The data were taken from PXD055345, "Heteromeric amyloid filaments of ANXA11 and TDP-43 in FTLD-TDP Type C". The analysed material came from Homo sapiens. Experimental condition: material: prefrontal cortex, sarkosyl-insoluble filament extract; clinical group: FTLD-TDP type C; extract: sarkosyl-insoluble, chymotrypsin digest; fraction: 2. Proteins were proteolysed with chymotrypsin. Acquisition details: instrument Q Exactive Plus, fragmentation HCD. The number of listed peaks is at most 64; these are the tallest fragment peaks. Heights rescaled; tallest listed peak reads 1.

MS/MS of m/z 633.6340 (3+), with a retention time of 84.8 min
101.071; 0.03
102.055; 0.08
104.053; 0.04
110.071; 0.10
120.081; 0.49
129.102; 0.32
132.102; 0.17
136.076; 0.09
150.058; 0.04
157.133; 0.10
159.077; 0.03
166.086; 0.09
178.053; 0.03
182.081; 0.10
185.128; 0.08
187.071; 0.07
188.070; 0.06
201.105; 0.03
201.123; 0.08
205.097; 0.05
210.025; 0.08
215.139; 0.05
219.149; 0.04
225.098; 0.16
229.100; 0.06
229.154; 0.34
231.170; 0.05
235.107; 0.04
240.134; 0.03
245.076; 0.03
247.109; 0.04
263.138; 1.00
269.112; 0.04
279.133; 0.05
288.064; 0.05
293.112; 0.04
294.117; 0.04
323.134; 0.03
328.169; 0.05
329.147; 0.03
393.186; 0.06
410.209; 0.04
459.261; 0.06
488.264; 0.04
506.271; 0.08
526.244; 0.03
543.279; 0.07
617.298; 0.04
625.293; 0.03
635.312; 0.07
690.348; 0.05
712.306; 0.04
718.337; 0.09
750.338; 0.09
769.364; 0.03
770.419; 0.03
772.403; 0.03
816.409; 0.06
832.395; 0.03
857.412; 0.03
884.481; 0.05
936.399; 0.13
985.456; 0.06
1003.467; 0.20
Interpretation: HSPALEDADFDNKPMVL, 0.99
Elemental formula: C83H127N21O28S
Theoretical neutral mass: 1897.8880 Da
Bond coverage: 9 of 16
Observed mass: 1897.880 Da
Peak assignments:
101.071; 0.03 n/a
102.055; 0.08 immonium E
104.053; 0.04 immonium M
110.071; 0.10 immonium H
120.081; 0.49 immonium F
129.102; 0.32 n/a
132.102; 0.17 y1
136.076; 0.09 n/a
150.058; 0.04 n/a
157.133; 0.10 n/a
159.077; 0.03 n/a
166.086; 0.09 n/a
178.053; 0.03 n/a
182.081; 0.10 n/a
185.128; 0.08 n/a
187.071; 0.07 n/a
188.070; 0.06 n/a
201.105; 0.03 n/a
201.123; 0.08 n/a
205.097; 0.05 n/a
210.025; 0.08 n/a
215.139; 0.05 n/a
219.149; 0.04 n/a
225.098; 0.16 b2
229.100; 0.06 n/a
229.154; 0.34 n/a
231.170; 0.05 y2
235.107; 0.04 n/a
240.134; 0.03 n/a
245.076; 0.03 n/a
247.109; 0.04 n/a
263.138; 1.00 n/a
269.112; 0.04 n/a
279.133; 0.05 n/a
288.064; 0.05 n/a
293.112; 0.04 n/a
294.117; 0.04 n/a
323.134; 0.03 n/a
328.169; 0.05 internal PMV
329.147; 0.03 n/a
393.186; 0.06 b4
410.209; 0.04 n/a
459.261; 0.06 y4
488.264; 0.04 b5-H2O
506.271; 0.08 b5
526.244; 0.03 n/a
543.279; 0.07 n/a
617.298; 0.04 b6-H2O
625.293; 0.03 n/a
635.312; 0.07 b6
690.348; 0.05 n/a
712.306; 0.04 b13-NH3²⁺
718.337; 0.09 n/a
750.338; 0.09 b7
769.364; 0.03 n/a
770.419; 0.03 n/a
772.403; 0.03 n/a
816.409; 0.06 n/a
832.395; 0.03 n/a
857.412; 0.03 n/a
884.481; 0.05 n/a
936.399; 0.13 b9
985.456; 0.06 n/a
1003.467; 0.20 n/a